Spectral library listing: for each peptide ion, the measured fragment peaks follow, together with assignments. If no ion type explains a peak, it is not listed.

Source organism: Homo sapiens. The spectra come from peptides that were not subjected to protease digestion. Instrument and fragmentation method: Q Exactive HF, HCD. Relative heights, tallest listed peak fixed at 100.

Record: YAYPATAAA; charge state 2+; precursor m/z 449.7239
	70.066 | 83 immonium P
	74.061 | 16 immonium T
	90.056 | 58 y1+
	136.077 | 76 immonium Y
	143.083 | 34 y2-H2O+
	161.093 | 100 y2+
	207.114 | 25 a2+
	226.121 | 6 int ATA-H2O
	235.110 | 26 b2+
	244.131 | 5 int ATA
	252.136 | 74 int PAT-H2O
	270.147 | 26 int PAT
	332.163 | 12 int AYP
	341.185 | 20 int PATA
	398.175 | 12 b3+
	412.222 | 12 int PATAA
	433.212 | 7 int YPAT
	495.228 | 6 b4+
	566.267 | 5 b5+
	639.320 | 6 a6+
	649.302 | 30 b6-H2O+
	667.313 | 11 b6+
P(correct): 95%